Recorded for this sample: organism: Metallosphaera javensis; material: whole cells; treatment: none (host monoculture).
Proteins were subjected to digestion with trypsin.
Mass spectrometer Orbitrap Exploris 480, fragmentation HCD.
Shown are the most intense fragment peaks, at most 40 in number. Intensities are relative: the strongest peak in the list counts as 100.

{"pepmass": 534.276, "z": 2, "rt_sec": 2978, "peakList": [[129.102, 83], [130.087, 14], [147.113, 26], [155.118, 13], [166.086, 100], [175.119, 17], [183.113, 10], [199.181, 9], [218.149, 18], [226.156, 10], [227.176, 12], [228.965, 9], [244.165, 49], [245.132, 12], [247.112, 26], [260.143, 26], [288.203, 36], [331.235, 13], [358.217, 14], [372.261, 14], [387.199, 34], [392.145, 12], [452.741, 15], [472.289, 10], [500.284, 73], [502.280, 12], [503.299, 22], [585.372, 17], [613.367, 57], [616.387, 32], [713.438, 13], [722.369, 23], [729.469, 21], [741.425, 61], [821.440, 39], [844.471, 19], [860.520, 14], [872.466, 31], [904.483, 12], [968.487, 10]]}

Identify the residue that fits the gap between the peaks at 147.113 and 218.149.
A residue mass of 71.037, that of alanine (A), matches the observed gap of 71.036.

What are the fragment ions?
y(1) +K 147.11, y(2) +A 218.15, y(3) +L 331.24, y(6) +DEF 722.37, y(7) +V 821.44, y(8) +M[Oxidation] 968.49, b(2) +VM[Oxidation] 247.11, y(1)-H2O 129.10, y(1)-NH3 130.09, y(8)-CH4SO 904.48, b(2)-CH4SO 183.11, p-CH4SO++ 502.28

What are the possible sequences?
1) VM[Oxidation]VDEFLAK 99%
Another precursor seems to contribute: RTEILQMLLMKPK (3+), giving y(2) 244.17, y(3) 372.26, b(3) 387.20, b(4) 500.28, y(4) 503.30, b(5) 613.37, y(5) 616.39, y(6) 729.47, b(6) 741.43, b(7) 872.47